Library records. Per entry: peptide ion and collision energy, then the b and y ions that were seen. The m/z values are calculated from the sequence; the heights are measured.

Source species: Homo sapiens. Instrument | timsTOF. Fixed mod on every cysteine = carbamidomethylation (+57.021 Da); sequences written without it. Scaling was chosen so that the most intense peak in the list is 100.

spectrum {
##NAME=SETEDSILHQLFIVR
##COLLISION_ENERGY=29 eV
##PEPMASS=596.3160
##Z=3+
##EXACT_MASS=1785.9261
Ion m/z	Height	label
217.0819	60.2	b2
513.3163	98.5	y8^2
534.3398	52.9	y4
613.3744	73.9	y10^2
647.4239	33.3	y5
670.8879	73.9	y11^2
735.4092	44.2	y12^2
775.4825	100.0	y6
785.9330	60.2	y13^2
912.5414	44.9	y7
1025.6255	21.7	y8
}

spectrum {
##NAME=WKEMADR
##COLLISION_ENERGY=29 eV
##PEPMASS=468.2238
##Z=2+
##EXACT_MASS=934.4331
Ion m/z	Height	label
361.1830	39.3	y3
444.2242	28.1	b3
492.2235	29.6	y4
621.2661	100.0	y5
749.3610	34.7	y6
}

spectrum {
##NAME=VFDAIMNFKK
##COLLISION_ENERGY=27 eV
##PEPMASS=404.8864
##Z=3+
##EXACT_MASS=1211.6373
Ion m/z	Height	label
275.2078	66.9	y2
362.1711	50.0	b3
390.7255	43.4	y6^2
422.2762	64.7	y3
536.3191	100.0	y4
667.3596	50.0	y5
780.4437	69.9	y6
851.4808	34.6	y7
966.5077	36.0	y8
}